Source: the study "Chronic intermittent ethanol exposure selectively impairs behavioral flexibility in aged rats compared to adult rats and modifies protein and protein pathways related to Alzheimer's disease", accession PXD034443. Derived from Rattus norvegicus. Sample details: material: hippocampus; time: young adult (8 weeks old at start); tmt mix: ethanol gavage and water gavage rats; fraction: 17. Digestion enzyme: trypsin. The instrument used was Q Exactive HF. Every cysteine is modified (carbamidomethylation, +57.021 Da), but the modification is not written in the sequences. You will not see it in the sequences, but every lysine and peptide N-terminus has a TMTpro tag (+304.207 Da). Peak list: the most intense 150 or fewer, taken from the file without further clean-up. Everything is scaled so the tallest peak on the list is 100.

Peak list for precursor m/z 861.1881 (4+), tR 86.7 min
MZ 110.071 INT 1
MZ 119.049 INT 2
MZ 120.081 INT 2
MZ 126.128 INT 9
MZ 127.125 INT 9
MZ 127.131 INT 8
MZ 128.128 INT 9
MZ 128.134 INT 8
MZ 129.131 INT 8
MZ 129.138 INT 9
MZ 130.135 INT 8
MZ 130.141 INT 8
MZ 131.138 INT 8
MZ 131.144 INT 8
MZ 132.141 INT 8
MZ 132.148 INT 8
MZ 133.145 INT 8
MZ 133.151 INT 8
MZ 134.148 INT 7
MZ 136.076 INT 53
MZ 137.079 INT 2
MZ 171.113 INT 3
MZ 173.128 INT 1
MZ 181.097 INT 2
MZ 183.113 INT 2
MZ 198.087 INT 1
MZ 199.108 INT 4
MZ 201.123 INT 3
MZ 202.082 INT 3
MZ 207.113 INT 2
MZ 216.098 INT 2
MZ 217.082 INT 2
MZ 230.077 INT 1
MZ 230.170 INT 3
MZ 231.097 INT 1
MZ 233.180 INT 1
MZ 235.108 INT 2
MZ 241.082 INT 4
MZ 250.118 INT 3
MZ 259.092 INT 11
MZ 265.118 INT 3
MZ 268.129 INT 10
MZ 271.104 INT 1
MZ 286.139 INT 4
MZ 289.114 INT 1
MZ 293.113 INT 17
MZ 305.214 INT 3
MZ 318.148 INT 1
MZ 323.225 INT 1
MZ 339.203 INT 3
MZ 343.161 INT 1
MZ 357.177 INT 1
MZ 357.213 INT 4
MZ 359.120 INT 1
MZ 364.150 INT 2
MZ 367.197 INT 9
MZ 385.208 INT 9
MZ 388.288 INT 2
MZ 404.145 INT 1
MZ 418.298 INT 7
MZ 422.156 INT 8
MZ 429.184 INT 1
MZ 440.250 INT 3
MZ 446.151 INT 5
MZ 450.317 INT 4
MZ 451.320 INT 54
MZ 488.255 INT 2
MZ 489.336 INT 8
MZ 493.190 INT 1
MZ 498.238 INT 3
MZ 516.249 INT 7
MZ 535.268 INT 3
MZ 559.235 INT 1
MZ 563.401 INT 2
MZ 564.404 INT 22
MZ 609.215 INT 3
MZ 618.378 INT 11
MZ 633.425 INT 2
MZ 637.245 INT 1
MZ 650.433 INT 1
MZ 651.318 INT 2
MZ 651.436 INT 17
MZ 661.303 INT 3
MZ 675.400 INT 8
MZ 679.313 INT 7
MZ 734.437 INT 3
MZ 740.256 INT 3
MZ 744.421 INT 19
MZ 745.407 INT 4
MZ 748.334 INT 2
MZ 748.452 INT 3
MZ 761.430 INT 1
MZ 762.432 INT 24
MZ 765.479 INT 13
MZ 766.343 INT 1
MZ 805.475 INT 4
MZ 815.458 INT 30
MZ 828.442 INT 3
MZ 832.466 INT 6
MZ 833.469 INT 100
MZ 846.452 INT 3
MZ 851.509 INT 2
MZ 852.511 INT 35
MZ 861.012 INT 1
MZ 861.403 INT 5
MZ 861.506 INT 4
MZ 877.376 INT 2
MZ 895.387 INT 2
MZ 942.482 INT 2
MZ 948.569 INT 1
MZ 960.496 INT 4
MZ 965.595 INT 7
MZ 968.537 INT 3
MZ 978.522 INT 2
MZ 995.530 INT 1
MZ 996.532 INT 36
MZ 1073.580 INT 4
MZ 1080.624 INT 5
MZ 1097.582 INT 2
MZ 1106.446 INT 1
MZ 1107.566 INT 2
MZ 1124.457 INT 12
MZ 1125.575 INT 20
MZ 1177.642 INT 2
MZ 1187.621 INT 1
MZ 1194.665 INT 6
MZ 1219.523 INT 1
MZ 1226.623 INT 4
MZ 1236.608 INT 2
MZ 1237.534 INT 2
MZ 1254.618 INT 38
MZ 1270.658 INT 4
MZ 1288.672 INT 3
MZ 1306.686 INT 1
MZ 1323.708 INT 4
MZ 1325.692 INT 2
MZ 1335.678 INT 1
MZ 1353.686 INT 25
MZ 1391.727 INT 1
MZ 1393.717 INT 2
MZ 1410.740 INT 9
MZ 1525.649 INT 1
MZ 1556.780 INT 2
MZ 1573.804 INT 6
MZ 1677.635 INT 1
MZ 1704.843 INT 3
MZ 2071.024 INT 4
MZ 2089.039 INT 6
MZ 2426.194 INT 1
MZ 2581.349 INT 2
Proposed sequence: LAEGSAYEEVPTSVMYSENDISNSIK [confident]
Modified residues: only the fixed ones | Elemental formula: C137[13C]14H239N31[15N]4O53S | Mass error: +2.3 ppm | Bonds covered: 22 of 25 | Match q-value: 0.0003 | From protein: 1-phosphatidylinositol 4,5-bisphosphate phosphodiesterase gamma-1 (Plcg1, P10686) | Protein positions: 466-491 | Species: Rattus norvegicus | Observed mass: 3440.723 Da | Order not shown by the fragments: P11-V14
Peaks accounted for: [(126.128, "tag reporter"), (127.125, "tag reporter"), (127.131, "tag reporter"), (128.128, "tag reporter"), (128.134, "tag reporter"), (129.131, "tag reporter"), (129.138, "tag reporter"), (130.135, "tag reporter"), (130.141, "tag reporter"), (131.138, "tag reporter"), (131.144, "tag reporter"), (132.141, "tag reporter"), (132.148, "tag reporter"), (133.145, "tag reporter"), (133.151, "tag reporter"), (134.148, "tag reporter"), (136.076, "imm. Y"), (137.079, "imm. Y iso1"), (171.113, "internal PT-CO"), (173.128, "internal IS-CO"), (181.097, "internal PT-H2O"), (183.113, "internal IS-H2O"), (198.087, "internal GSA-H2O"), (199.108, "internal PT"), (201.123, "internal IS"), (202.082, "internal SN"), (207.113, "internal AY-CO"), (216.098, "internal GSA"), (217.082, "internal SE"), (230.077, "internal ND"), (231.097, "internal EE-CO"), (235.108, "internal AY"), (241.082, "internal EE-H2O"), (259.092, "internal EE"), (265.118, "internal YE-CO"), (268.129, "internal PTS-H2O"), (271.104, "internal SNS-H2O"), (286.139, "internal PTS"), (289.114, "internal SNS"), (293.113, "internal YE"), (305.214, "tag ion"), (318.148, "internal SVM"), (343.161, "internal NDI"), (359.120, "internal END"), (364.150, "internal AYE"), (385.208, "internal VPTS"), (404.145, "internal YEE-H2O"), (418.298, "b_1"), (422.156, "internal YEE"), (446.151, "internal SEND"), (451.320, "y_1"), (489.336, "b_2"), (493.190, "internal AYEE"), (516.249, "internal PTSVM"), (564.404, "y_2"), (618.378, "b_3"), (633.425, "y_3-H2O"), (651.436, "y_3"), (675.400, "b_4"), (679.313, "internal PTSVMY"), (734.437, "a_5"), (744.421, "b_5-H2O"), (748.452, "y_4-NH3"), (762.432, "b_5"), (765.479, "y_4"), (805.475, "a_6"), (815.458, "b_6-H2O"), (833.469, "b_6"), (852.511, "y_5"), (948.569, "y_6-NH3"), (965.595, "y_6"), (968.537, "a_7"), (978.522, "b_7-H2O"), (996.532, "b_7"), (1080.624, "y_7"), (1097.582, "a_8"), (1107.566, "b_8-H2O"), (1125.575, "b_8"), (1177.642, "y_8-NH3"), (1194.665, "y_8"), (1226.623, "a_9"), (1236.608, "b_9-H2O"), (1254.618, "b_9"), (1306.686, "y_9-NH3"), (1323.708, "y_9"), (1325.692, "a_10"), (1335.678, "b_10-H2O"), (1353.686, "b_10"), (1393.717, "y_10-NH3"), (1410.740, "y_10"), (1556.780, "y_11-NH3"), (1573.804, "y_11"), (1704.843, "y_12"), (2071.024, "y_16-H2O"), (2089.039, "y_16")]